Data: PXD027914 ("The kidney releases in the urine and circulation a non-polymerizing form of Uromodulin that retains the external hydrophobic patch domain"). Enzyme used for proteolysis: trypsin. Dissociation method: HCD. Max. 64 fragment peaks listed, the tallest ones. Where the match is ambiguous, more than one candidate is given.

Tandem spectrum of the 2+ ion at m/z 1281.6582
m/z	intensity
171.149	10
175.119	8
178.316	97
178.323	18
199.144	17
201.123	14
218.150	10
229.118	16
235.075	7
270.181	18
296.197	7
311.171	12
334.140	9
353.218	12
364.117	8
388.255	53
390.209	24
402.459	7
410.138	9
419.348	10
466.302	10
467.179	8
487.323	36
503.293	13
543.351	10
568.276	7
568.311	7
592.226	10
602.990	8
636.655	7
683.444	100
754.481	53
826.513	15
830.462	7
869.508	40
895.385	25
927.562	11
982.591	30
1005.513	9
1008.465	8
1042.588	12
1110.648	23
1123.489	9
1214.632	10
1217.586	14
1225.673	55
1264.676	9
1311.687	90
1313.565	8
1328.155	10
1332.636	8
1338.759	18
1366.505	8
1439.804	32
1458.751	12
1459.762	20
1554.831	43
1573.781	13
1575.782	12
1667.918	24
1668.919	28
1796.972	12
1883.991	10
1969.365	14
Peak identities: y2 at 218.150, y4 at 388.255, y5 at 487.323, y7 at 683.444, y8 at 754.481, y9 at 869.508, y10 at 982.591, y11 at 1110.648, y12 at 1225.673, y13 at 1338.759, y14 at 1439.804, y15 at 1554.831, y16 at 1667.918, y17 at 1796.972, y18 at 1883.991, b2 at 199.144, b3 at 270.181, b8 at 895.385, b9 at 1008.465, b10 at 1123.489, y2-NH3 at 201.123, a2 at 171.149, internal LD at 229.118, internal M[Oxidation]S at 235.075, internal PVV at 296.197, internal AFD at 334.140, internal PVVG at 353.218, internal M[Oxidation]SE at 364.117, internal FDM[Oxidation] at 410.138, internal PVVGI at 466.302, y16 isotope at 1668.919
Potential peptides:
1. VVAFDM[Oxidation]SELDTLDQLDAPVVGIAK | near certain
Modified residues: oxidation on M6
Molecular formula: C113H184N26O39S
Calculated monoisotopic mass: 2561.2935 Da
Error: +3.3 ppm
Intensity explained: 58%
Bond coverage: 17 of 23
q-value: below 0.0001
Measured neutral mass: 2561.302 Da
Stretches of unproven order: F4-M6, P18-V19, G21-I22, A23-K24